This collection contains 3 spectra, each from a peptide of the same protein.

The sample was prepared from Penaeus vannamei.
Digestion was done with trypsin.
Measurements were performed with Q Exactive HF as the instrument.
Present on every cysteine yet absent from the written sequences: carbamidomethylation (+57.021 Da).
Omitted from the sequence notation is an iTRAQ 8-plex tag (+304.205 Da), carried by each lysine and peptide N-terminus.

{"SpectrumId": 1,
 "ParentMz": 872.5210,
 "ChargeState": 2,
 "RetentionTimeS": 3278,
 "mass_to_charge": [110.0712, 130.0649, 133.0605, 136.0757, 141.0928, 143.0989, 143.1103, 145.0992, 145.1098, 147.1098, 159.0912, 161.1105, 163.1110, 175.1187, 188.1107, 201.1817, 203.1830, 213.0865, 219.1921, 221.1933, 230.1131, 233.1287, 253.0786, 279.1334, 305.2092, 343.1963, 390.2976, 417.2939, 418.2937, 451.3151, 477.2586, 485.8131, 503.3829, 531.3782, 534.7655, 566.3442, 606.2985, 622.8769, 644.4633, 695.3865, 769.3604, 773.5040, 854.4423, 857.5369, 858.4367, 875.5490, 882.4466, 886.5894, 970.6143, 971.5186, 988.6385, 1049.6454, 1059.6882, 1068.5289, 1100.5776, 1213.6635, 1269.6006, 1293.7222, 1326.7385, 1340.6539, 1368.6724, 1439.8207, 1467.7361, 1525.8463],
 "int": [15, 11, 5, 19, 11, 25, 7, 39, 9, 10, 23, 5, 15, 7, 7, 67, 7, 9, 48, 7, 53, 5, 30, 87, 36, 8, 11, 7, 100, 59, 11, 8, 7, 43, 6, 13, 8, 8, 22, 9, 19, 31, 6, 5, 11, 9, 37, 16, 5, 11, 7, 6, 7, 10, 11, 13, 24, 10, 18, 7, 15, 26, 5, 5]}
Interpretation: IILELYEDK
Confidence: almost certain
Peak labels: 136.08 [immonium Y]; 305.21 [cleaved tag]; 390.30 [a1]; 418.29 [b1]; 451.32 [y1]; 477.26 [y5-H2O++]; 503.38 [a2]; 531.38 [b2]; 566.34 [y2]; 644.46 [b3]; 695.39 [y3]; 773.50 [b4]; 858.44 [y4]; 886.59 [b5]; 971.52 [y5]; 1049.65 [b6]; 1100.58 [y6]; 1213.66 [y7]; 1293.72 [b8]; 1326.74 [y8]

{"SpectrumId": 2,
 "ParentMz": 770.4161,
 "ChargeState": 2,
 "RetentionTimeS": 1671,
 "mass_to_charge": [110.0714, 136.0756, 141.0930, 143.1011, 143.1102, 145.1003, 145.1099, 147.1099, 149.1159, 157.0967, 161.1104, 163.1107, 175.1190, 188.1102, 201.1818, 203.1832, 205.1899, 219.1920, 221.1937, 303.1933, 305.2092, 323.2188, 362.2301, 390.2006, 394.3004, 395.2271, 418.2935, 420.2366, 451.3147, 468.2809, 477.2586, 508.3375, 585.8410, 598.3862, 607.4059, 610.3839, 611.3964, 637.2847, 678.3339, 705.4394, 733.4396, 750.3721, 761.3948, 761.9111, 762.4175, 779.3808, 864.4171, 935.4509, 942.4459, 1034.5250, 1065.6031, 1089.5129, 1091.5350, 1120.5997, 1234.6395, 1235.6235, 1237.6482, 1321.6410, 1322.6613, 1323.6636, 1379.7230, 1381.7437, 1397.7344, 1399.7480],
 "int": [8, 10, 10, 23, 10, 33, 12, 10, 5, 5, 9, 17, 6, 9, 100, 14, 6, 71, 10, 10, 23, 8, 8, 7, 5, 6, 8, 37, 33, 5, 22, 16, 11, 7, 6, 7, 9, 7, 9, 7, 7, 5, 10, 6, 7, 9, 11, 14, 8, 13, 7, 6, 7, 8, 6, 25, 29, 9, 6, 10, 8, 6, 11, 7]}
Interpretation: DSGNTYFK
Confidence: almost certain
Peak labels: 136.08 [immonium Y]; 305.21 [cleaved tag]; 420.24 [b1]; 451.31 [y1]; 598.39 [y2]; 678.33 [b4]; 761.91 [prec-NH3++]; 762.42 [prec-NH3++ 13C]; 779.38 [b5]; 942.45 [b6]; 1089.51 [b7]; 1120.60 [y7]

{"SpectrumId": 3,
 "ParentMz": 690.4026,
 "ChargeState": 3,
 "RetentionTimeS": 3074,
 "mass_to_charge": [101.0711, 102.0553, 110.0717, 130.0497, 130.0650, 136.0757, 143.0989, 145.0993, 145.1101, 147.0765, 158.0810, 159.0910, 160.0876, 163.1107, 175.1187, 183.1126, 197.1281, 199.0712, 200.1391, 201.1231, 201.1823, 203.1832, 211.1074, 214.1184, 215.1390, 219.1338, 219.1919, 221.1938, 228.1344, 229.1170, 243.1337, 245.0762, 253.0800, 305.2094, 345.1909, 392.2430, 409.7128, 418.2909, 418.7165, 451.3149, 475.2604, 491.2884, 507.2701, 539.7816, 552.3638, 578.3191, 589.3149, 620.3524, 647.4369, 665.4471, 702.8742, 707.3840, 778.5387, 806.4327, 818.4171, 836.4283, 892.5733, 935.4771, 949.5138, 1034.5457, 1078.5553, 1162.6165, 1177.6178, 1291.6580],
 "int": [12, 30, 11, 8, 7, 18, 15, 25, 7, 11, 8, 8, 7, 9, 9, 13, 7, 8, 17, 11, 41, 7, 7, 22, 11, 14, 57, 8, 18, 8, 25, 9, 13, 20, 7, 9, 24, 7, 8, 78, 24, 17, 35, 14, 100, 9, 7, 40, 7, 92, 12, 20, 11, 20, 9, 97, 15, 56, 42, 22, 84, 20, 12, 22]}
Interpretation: SDISELEVNILTK
Confidence: almost certain
Peak labels: 102.06 [immonium E]; 183.11 [IS-H2O internal]; 197.13 [LT-H2O internal]; 200.14 [NI-CO internal]; 201.12 [IS internal]; 214.12 [VN internal]; 215.14 [LT internal]; 228.13 [NI internal]; 229.12 [DI internal]; 243.13 [EL internal]; 305.21 [cleaved tag]; 392.24 [b1]; 451.31 [y1]; 507.27 [b2]; 552.36 [y2]; 620.35 [b3]; 647.44 [y3-H2O]; 665.45 [y3]; 707.38 [b4]; 778.54 [y4]; 818.42 [b5-H2O]; 836.43 [b5]; 892.57 [y5]; 949.51 [b6]; 1078.56 [b7]; 1177.62 [b8]; 1291.66 [b9]

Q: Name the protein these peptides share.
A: Peptidyl-prolyl cis-trans isomerase D (C7M84_005748, A0A3R7PLG0).

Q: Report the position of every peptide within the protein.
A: IILELYEDK (28-36), DSGNTYFK (225-232), SDISELEVNILTK (270-282).

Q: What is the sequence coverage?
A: Coverage = 30/382 residues = 8%.